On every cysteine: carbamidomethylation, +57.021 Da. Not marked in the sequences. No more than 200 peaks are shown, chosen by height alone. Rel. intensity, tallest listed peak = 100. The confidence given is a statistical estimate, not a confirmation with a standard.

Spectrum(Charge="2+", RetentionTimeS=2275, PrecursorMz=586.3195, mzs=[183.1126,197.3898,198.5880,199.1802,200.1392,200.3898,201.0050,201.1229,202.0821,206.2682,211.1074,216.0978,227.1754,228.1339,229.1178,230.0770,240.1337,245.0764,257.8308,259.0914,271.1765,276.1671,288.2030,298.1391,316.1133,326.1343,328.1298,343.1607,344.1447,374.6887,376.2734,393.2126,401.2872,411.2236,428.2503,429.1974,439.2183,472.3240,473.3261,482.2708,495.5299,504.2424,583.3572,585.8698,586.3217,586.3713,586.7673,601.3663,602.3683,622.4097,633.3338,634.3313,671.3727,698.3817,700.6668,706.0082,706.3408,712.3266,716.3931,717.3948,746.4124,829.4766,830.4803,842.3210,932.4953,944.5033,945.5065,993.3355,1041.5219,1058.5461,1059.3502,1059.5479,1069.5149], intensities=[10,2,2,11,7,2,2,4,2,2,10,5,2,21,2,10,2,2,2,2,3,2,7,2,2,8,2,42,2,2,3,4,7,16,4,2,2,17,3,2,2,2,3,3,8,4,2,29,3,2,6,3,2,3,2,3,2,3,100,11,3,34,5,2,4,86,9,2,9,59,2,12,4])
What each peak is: 288.2030 -> y2 +LR, 401.2872 -> y3 +I, 472.3240 -> y4 +A, 601.3663 -> y5 +E, 716.3931 -> y6 +D, 829.4766 -> y7 +I, 944.5033 -> y8 +D, 1058.5461 -> y9 +N, 228.1339 -> b2 +IN, 343.1607 -> b3 +D, 271.1765 -> y2-NH3, 583.3572 -> y5-H2O, 698.3817 -> y6-H2O, 1041.5219 -> y9-NH3, 211.1074 -> b2-NH3, 326.1343 -> b3-NH3, 439.2183 -> b4-NH3, 200.1392 -> a2, 586.3217 -> parent++, 199.1802 -> IL-CO internal, 201.1229 -> DI-CO internal, 202.0821 -> ND-CO internal, 227.1754 -> IL internal, 229.1178 -> DI internal, 230.0770 -> ND internal, 245.0764 -> DE internal, 316.1133 -> DEA internal, 344.1447 -> DID internal, 429.1974 -> IDEA internal, 473.3261 -> y4 isotope, 602.3683 -> y5 isotope, 717.3948 -> y6 isotope, 830.4803 -> y7 isotope, 945.5065 -> y8 isotope, 1059.5479 -> y9 isotope
What it could be:
  INDIDEAILR (very strong, 99%)
Modified residues: none
Precursor mass error: -0.0 ppm
Bond coverage: 8 of 9
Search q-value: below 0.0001
From protein: Membrane-spanning ATPase-like protein (CTHT_0034230, G0S654)
Observed mass: 1170.624 Da
Order not shown by the fragments: L9-R10

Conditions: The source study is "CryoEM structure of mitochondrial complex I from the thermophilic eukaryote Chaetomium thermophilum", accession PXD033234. Species sampled: Thermochaetoides thermophila. Sample details: material: purified mitochondrial complex I. Enzymatic digestion was performed using trypsin. Spectra from Orbitrap Fusion Lumos, fragmentation method HCD.